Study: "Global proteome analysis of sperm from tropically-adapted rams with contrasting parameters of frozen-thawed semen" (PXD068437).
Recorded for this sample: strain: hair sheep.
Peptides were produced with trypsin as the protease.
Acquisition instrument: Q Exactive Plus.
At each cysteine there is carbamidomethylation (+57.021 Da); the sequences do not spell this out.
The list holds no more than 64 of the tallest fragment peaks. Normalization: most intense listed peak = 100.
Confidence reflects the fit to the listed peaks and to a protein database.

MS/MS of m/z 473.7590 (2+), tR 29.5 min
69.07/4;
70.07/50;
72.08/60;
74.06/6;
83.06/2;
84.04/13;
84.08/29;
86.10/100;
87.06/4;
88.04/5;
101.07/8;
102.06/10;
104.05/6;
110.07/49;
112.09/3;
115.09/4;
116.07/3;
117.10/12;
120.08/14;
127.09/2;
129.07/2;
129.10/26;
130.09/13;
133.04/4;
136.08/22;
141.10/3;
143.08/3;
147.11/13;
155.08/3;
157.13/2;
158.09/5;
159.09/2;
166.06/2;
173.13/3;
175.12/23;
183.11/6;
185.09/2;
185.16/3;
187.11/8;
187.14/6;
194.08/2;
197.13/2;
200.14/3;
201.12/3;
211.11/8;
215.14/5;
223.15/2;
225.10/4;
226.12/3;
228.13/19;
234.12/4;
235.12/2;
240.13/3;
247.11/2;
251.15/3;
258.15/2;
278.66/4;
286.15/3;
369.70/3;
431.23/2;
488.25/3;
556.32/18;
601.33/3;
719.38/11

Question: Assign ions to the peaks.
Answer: y1 = 175.12 | y5 = 556.32 | y5++ = 278.66 | y6 = 719.38 | b2 = 228.13 | b4 = 488.25 | y1-NH3 = 158.09 | b2-NH3 = 211.11 | a2 = 200.14 | imm. P = 70.07 | imm. V = 72.08 | imm. Q-NH3 = 84.04 | imm. Q = 101.07 | imm. R-NH3 = 112.09 | imm. Y = 136.08

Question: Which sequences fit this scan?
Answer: VQYPQGVR (0.90)

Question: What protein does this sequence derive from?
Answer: Septin-type G domain-containing protein (JEQ12_003395, A0A836AB32), residues 188 to 195; it is shared, with other genes numbering 1.

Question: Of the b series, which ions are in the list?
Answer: b2 and b4.